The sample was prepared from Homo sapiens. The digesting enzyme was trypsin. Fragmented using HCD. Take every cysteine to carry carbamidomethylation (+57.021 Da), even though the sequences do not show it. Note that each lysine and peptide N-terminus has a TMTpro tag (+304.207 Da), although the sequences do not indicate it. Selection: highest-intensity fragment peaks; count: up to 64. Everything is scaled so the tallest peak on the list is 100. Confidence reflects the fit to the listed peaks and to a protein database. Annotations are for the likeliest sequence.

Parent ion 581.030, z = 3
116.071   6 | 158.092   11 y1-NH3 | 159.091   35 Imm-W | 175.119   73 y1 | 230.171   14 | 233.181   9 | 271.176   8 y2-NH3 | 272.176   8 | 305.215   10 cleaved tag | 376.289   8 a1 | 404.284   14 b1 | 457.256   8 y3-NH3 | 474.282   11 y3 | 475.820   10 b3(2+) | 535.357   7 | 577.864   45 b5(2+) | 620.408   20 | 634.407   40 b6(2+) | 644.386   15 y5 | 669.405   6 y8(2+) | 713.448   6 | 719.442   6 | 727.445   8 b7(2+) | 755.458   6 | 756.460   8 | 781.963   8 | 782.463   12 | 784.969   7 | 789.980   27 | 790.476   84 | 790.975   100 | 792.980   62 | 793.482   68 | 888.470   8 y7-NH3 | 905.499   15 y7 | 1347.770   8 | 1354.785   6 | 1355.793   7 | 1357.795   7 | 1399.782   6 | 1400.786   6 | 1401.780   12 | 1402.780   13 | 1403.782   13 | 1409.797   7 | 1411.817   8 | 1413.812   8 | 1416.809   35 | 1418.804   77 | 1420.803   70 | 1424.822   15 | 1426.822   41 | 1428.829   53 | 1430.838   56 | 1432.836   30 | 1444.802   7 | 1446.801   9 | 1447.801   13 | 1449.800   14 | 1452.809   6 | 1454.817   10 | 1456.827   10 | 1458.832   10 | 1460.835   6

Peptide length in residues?
Number of residues: 9.

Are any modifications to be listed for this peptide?
No, there is none to report.

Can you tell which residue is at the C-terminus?
That is arginine (R).

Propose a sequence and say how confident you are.
VKNFGIWLR (confidence 99%)